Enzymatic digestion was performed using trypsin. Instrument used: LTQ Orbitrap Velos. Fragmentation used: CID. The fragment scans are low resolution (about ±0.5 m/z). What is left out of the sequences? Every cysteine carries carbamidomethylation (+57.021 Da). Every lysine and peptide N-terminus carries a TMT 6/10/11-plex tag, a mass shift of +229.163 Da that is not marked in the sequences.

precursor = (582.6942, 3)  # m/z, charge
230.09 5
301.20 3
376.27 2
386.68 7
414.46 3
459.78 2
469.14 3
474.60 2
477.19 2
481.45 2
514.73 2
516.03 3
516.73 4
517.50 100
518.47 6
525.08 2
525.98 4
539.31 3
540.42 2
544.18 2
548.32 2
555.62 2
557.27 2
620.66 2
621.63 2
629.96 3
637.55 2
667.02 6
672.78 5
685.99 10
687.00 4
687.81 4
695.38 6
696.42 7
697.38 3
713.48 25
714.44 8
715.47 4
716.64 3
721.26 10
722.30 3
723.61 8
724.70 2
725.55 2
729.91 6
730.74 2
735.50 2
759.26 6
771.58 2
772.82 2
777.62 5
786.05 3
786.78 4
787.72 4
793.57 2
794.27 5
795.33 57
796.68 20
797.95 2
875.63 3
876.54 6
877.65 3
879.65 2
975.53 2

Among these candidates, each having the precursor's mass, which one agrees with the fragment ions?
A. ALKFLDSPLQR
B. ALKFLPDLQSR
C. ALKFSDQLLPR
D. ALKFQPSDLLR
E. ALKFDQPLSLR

Choice E (ALKFDQPLSLR). Counting the matched b and y ions gives 12 for A, 11 for B, 9 for C, 11 for D and 14 for E.

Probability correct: 99%
Annotated peaks:
b1 301.20
b5^2 517.50
b7^2 629.96
y9^2 667.02
y6 713.48
y6 isotope 714.44
b9-H2O^2 721.26
y10^2 723.61
b9^2 729.91
y8 975.53